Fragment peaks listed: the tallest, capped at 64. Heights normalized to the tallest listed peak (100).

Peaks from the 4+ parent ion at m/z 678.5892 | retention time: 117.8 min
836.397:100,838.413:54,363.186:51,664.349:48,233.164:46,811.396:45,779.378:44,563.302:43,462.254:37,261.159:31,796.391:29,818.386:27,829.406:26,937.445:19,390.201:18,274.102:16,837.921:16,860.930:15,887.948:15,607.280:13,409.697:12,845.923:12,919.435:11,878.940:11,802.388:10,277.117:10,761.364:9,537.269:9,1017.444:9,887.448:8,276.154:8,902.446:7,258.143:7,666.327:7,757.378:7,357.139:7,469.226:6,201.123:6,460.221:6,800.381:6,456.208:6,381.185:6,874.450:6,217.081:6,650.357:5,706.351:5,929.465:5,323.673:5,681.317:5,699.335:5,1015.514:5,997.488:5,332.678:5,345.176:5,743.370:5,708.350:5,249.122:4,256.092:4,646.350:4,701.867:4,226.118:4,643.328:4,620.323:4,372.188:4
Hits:
1. LFEFLEK(hex)PHVTGDVTGDTTVSEK - unlikely
Observed mass: 2710.328 Da
What each peak is:
201.123 int(VT)
217.081 int(DT)
233.164 a2
249.122 int(FE-CO)
256.092 int(TGD-H2O)
258.143 y2-H2O
261.159 b2
274.102 int(TGD)
276.154 y2
277.117 int(FE)
323.673 y6-H2O++
332.678 y6++
345.176 y3-H2O
363.186 y3
372.188 b3-H2O
381.185 y7-H2O++
390.201 b3
409.697 y8-H2O++
460.221 y9-H2O++
462.254 y4
469.226 y9++
537.269 b4
563.302 y5
607.280 int(PHVTGD)
643.328 b9-H2O++
650.357 b5
664.349 y6
701.867 b10++
761.364 y7-H2O
779.378 y7
818.386 y8-H2O
829.406 b13-H2O++
836.397 y8
838.413 b13++
878.940 b14-H2O++
887.948 b14++
919.435 y9-H2O
929.465 b15-H2O++
937.445 y9

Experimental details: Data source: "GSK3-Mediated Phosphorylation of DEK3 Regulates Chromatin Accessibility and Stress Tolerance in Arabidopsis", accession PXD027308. Source species: Arabidopsis thaliana. The study asks how GSK3 (ASKβ/AtSK31)-mediated phosphorylation of the chromatin protein DEK3 at T313 changes nuclear DEK3 protein complexes in Arabidopsis. GFP immunoprecipitations from cross-linked nuclear extracts of seedlings expressing wild-type DEK3-GFP, phospho-null T313A or phospho-mimic T313D DEK3-GFP were compared with untagged Col-0 controls, in three batches. Sample conditions: material: seedling nuclei; time: 10 days old; genotype: DEK3 T313D-GFP (phospho-mimic); treatment: GFP immunoprecipitation; extract: anti-GFP pull-down of cross-linked nuclear extract. Proteolytic enzyme: trypsin. The fragmentation method was HCD, and the measurements were made on Q Exactive.